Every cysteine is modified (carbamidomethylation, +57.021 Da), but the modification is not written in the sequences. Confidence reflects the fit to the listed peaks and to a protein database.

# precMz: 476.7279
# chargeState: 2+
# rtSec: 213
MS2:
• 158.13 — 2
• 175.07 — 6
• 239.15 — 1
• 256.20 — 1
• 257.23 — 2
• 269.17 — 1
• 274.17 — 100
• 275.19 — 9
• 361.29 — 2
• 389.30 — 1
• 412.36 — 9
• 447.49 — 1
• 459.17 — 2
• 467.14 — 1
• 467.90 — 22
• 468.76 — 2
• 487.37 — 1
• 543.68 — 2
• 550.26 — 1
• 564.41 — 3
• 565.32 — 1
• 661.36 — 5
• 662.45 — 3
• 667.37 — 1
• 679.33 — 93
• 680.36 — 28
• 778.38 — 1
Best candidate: ERYDDVR - high, 99%
Elemental formula: C39H61N13O15; Precursor mass error: +0.3 ppm; Explained intensity: 91%; Bonds covered: 4 of 6; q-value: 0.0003; From protein: Pentacotripeptide-repeat region of PRORP domain-containing protein (Tb03.5L5.360, Q580V1); Position in protein: 471-477
Annotation:
* 175.07 = y1
* 274.17 = y2
* 389.30 = y3
* 412.36 = y6++
* 564.41 = b4
* 679.33 = b5
* 778.38 = b6
* 257.23 = y2-NH3
* 661.36 = b5-H2O
* 467.90 = precursor-H2O++
* 565.32 = b4 13C
* 662.45 = b5-H2O 13C
* 680.36 = b5 13C

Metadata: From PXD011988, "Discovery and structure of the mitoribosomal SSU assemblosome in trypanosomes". Derived from Trypanosoma brucei brucei TREU927. Sample details: strain: TREU927; material: affinity-purified mitoribosomal small subunit assembly intermediate. Digestion: trypsin. Data acquired on LTQ Orbitrap Elite. Fragment tolerance: 0.5 m/z.